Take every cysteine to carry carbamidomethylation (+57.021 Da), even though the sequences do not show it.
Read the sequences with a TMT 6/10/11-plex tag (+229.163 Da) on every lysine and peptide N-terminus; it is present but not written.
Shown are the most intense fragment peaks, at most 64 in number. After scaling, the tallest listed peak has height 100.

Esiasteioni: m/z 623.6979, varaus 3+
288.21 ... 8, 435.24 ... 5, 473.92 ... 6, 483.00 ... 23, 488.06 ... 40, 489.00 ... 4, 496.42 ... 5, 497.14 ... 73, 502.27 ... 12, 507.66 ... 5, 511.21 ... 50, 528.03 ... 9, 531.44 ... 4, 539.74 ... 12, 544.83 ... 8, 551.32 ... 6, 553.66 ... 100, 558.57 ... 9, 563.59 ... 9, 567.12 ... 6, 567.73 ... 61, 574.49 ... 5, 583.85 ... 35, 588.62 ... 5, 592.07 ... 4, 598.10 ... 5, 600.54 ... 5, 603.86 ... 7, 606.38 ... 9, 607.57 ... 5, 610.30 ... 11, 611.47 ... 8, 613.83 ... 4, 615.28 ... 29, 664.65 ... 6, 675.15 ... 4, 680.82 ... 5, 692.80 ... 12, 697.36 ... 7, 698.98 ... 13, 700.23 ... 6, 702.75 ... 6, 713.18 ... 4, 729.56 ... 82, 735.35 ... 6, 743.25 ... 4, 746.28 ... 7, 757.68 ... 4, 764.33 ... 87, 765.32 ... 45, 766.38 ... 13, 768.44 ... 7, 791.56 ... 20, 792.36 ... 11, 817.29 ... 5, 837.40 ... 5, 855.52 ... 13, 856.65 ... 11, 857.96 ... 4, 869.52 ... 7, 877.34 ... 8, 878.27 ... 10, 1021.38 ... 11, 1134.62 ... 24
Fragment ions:
288.21: y2
764.33: y6
877.34: y7
551.32: y9^2
697.36: b4
768.44: b5
855.52: b6
497.14: b7^2
553.66: b8^2
791.56: b12^2
746.28: y6-H2O
488.06: b7-H2O^2
765.32: y6 isotope
Interpretation: QILIASHLPSYELR
How sure: very likely, 95%
Mods: only the fixed ones; Chemical formula: C83[13C]4H142N21[15N]O23; Calculated mass: 1868.0723 Da; Precursor error: -0.2 ppm; Explained intensity: 41%; Backbone bonds with an ion: 6 of 13; Protein's organism: Homo sapiens

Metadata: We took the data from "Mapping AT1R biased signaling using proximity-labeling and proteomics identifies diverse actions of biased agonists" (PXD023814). In terms of species, the sample is from Homo sapiens. Recorded for this sample: material: cells (streptavidin-enriched proximity-labeled proteins); genotype: doxycycline-inducible AT1R-APEX overexpression; extract: biotin-streptavidin enrichment; method: TMT multiplexed labeling, Orbitrap. Cleavage enzyme: trypsin. Fragmentation method: CID. The fragment scans are low resolution (about ±0.5 m/z).